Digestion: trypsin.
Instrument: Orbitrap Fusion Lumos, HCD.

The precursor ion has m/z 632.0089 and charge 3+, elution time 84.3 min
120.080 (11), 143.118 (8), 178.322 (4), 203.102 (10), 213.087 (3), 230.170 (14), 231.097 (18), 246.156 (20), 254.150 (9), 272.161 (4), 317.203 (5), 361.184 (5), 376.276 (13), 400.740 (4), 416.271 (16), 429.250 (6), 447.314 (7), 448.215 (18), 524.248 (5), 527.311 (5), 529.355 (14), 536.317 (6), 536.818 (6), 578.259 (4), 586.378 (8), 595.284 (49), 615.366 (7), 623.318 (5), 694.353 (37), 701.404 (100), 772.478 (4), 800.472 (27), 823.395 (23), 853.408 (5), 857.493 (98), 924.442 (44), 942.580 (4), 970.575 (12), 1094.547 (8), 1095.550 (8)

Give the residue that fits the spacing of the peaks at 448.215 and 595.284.
Subtraction gives 147.069, which matches the residue mass of phenylalanine (F) (147.068).

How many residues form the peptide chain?
It contains 16 residues.

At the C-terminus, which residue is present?
A (alanine).

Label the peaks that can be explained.
246.156 y2; 361.184 y3; 448.215 y4; 595.284 y5; 694.353 y6; 823.395 y7; 924.442 y8; 1094.547 y10; 317.203 b1; 416.271 b2; 529.355 b3; 586.378 b4; 701.404 b5; 800.472 b6; 857.493 b7; 970.575 b8; 578.259 y5-NH3; 772.478 a6; 942.580 a8; 203.102 int(TE-CO); 213.087 int(TE-H2O); 231.097 int(TE); 254.150 int(GIT-H2O); 272.161 int(GIT); 120.080 immonium F; 230.170 whole tag; 1095.550 y10 M+1

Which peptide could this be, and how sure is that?
(tmt)-SVLGDVGITEVFSDRA
Assignment confidence: 0.99